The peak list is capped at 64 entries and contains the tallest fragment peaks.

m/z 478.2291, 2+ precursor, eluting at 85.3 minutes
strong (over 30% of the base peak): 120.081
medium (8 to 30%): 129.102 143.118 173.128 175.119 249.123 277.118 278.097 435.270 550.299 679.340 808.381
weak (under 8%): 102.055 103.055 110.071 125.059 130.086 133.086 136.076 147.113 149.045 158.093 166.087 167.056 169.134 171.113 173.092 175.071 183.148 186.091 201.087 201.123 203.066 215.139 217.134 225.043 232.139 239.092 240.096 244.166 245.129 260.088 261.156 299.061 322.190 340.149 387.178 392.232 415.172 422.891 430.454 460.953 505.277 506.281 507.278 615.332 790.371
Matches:
1) FEEDLFR (99%)
Monoisotopic mass: 954.4447 Da | Matched intensity: 57% | Neutral mass: 954.444 Da | Residues the ladder does not order: none
Interpreted peaks: {"E immonium": 102.055, "F immonium": 120.081, "y1-NH3": 158.093, "y1": 175.119, "a2": 249.123, "b2": 277.118, "y2": 322.190, "y3": 435.270, "y4": 550.299, "y5": 679.340, "y6-H2O": 790.371, "y6": 808.381}

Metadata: Proteins were subjected to digestion with trypsin. Instrument and fragmentation method: Q Exactive HF, HCD.